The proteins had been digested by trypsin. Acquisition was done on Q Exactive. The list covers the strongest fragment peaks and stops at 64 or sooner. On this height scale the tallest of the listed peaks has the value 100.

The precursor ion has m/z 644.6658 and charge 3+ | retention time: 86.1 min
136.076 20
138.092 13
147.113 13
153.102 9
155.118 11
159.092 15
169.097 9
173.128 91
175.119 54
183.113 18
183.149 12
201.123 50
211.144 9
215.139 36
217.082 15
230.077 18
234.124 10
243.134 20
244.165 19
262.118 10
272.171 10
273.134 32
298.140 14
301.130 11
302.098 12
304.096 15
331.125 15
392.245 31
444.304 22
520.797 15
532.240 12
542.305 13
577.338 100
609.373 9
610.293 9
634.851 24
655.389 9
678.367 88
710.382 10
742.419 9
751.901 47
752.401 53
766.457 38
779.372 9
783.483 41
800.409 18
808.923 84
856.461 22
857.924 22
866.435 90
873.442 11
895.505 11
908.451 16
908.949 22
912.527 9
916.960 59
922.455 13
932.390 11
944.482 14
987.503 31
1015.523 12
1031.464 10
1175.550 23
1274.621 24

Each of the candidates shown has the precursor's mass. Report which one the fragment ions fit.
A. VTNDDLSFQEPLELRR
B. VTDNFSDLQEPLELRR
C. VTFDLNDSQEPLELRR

Option B. b and y ions that find a matching peak: 10 for A, 14 for B and 9 for C.

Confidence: 99%
Assigned peaks: a2 (173.128), y1 (175.119), b2-H2O (183.113), internal PL-CO (183.149), b2 (201.123), internal PL (211.144), internal LE-CO (215.139), internal TD (217.082), internal DN (230.077), internal NF-CO (234.124), internal LE (243.134), internal NF (262.118), b3-H2O (298.140), internal TDN (331.125), y6²⁺ (392.245), y3 (444.304), y8²⁺ (520.797), y9²⁺ (577.338), internal PLELR (609.373), y10²⁺ (634.851), y11²⁺ (678.367), y12²⁺ (751.901), y12²⁺ 13C (752.401), y6-NH3 (766.457), y6 (783.483), y13-NH3²⁺ (800.409), y13²⁺ (808.923), y14-NH3²⁺ (857.924), y14²⁺ (866.435), y7-NH3 (895.505), y15-NH3²⁺ (908.451), y15-NH3²⁺ 13C (908.949), y7 (912.527), y15²⁺ (916.960)
Probably co-isolated: NWMNSLGVNPR, charge 2, m/z 644.32; its peaks: y2 (272.171), b2 (301.130), y5 (542.305), y6 (655.389), y7 (742.419), y8 (856.461), y9 (987.503)